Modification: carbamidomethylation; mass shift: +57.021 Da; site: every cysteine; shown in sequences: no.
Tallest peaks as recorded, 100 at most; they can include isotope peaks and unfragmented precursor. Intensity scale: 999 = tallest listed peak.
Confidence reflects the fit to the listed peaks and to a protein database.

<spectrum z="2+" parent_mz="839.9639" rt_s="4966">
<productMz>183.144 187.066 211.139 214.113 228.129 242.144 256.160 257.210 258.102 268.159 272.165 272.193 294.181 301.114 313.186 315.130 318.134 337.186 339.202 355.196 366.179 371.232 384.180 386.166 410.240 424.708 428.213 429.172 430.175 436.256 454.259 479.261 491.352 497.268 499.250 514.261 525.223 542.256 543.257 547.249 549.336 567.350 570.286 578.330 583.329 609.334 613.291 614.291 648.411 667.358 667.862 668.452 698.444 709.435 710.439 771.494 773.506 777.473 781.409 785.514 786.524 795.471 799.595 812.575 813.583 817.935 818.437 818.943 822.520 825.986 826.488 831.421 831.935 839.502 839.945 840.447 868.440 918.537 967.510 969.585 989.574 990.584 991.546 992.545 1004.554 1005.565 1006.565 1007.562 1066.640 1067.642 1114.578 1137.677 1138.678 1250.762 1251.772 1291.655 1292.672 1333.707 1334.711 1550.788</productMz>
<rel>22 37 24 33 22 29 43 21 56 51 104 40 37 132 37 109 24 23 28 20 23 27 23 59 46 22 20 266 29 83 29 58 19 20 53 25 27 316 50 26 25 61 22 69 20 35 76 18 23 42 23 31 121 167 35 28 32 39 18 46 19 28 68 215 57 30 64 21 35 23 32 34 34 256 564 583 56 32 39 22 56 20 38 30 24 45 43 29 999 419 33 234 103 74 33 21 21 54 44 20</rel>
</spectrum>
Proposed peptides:
1. (+43.01)-AGEQLAPFLPQLVPR (confidence 0.99)
Modifications: carbamylation on the N-terminus
Precursor mass error: -4.2 ppm
Intensity explained: 43%
Bond coverage: 7 of 14
From protein: Proteasome adapter and scaffold protein ECM29 (ECPAS, Q5VYK3)
Protein positions: 1112-1126
Protein's organism: Homo sapiens
Order not fixed by the main ion series: A1-E3, P10-R15
Fragment matches: 301.114: b3; 313.186: internal-QLA; 315.130: internal-GEQ; 339.202: internal-LPQ; 410.240: internal-QLAP; 428.213: internal-GEQL; 429.172: b4; 430.175: b4 isotope; 514.261: a5; 542.256: b5; 543.257: b5 isotope; 613.291: b6; 614.291: b6 isotope; 709.435: y6; 710.439: y6 isotope; 822.520: y7; 969.585: y8; 1066.640: y9; 1067.642: y9 isotope; 1137.677: y10; 1138.678: y10 isotope; 1250.762: y11; 1251.772: y11 isotope

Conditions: Derived from Homo sapiens. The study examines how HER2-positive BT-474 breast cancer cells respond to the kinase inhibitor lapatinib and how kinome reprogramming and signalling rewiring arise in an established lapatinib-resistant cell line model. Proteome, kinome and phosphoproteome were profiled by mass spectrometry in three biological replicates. Recorded for this sample: strain: BT-474; material: cultured breast cancer cells; extract: full proteome, hydrophilic strong anion exchange fractionation; fraction: 5. Digestion protease: trypsin. Spectra were acquired by HCD fragmentation.